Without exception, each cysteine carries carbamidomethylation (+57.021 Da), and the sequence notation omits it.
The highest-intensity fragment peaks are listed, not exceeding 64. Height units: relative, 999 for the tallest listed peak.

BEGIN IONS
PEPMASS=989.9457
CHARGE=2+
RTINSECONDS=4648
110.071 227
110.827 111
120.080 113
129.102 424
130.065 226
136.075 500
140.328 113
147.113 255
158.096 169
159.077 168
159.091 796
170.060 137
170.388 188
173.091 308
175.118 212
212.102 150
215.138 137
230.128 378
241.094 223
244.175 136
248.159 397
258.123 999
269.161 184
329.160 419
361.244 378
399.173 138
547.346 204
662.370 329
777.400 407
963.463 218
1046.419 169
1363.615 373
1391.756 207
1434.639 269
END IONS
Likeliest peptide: WAASEAGNDNWDDSVLTK
Match confidence: high, 99%
Modifications: none
Precursor mass error: +3.2 ppm
Explained intensity: 64%
Bond coverage: 11 of 17
Peak identities: 129.10 [y1-18], 147.11 [y1], 159.08 [int(AS)], 159.09 [imm. W], 215.14 [int(LT)], 230.13 [a2], 248.16 [y2], 258.12 [b2], 329.16 [b3], 361.24 [y3], 547.35 [y5], 662.37 [y6], 777.40 [y7], 963.46 [y8], 1363.62 [y12], 1434.64 [y13]

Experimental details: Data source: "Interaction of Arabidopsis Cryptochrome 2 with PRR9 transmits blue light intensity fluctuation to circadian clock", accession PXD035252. Source organism: Arabidopsis thaliana. Sample details: genotype: PRR9:PRR9-GFP transgenic; material: seedlings; treatment: blue light 40 µmol m-2 s-1; time: 5 h blue light from ZT0 (ZT5); medium: MS medium with 3% sucrose; extract: GFP-Trap immunoprecipitation of PRR9-GFP, on-bead trypsin digest. Peptides were generated by digestion with trypsin. Acquired on Orbitrap Fusion Lumos with HCD.